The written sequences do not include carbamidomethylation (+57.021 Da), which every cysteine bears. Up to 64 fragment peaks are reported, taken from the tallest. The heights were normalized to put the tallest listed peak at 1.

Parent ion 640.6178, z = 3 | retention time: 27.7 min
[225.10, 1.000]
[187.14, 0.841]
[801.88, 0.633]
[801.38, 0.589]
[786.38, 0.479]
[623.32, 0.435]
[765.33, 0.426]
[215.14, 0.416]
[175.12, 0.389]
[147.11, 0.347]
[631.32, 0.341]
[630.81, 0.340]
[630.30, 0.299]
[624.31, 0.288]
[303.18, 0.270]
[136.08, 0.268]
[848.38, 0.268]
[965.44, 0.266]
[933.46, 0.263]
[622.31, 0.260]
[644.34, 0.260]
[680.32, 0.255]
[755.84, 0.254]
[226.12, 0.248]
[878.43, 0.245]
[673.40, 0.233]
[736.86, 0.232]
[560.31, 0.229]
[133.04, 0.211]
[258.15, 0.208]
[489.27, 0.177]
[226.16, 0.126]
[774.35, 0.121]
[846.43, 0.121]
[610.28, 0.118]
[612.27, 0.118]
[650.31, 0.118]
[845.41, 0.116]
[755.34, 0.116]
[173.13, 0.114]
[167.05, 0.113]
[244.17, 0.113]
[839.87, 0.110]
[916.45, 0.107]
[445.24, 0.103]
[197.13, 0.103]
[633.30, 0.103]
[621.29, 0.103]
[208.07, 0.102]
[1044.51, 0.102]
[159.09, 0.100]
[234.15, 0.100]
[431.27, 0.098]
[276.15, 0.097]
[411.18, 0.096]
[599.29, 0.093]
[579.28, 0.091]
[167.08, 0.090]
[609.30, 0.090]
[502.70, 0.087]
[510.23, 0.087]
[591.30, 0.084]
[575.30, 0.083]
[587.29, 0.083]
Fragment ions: 175.12 (y1+ +R); 303.18 (y3+ +GA); 431.27 (y4+ +K); 560.31 (y5+ +E); 673.40 (y6+ +L); 445.24 (y8++ +SE); 755.34 (y14++); 848.38 (y15++ +W); 225.10 (b2+ +SH); 411.18 (b3+ +W); 839.87 (y15-NH3++); 159.09 (immonium W)
Plausible peptides:
1) SHWDDSTSDSELEKGAR (confidence 0.99)
PTMs: none
Formula: C78H118N24O33
Backbone bonds with an ion: 8 of 16
Precursor neutral mass: 1918.832 Da

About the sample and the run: Organisms in this study: Homo sapiens and Mus musculus. Recorded for this sample: strain: hiPSC-derived induced neurons; material: induced neurons; time: 3 weeks; extract: postsynaptic density fraction. Peptides were produced with trypsin as the protease. Instrument and fragmentation method: Q Exactive, HCD.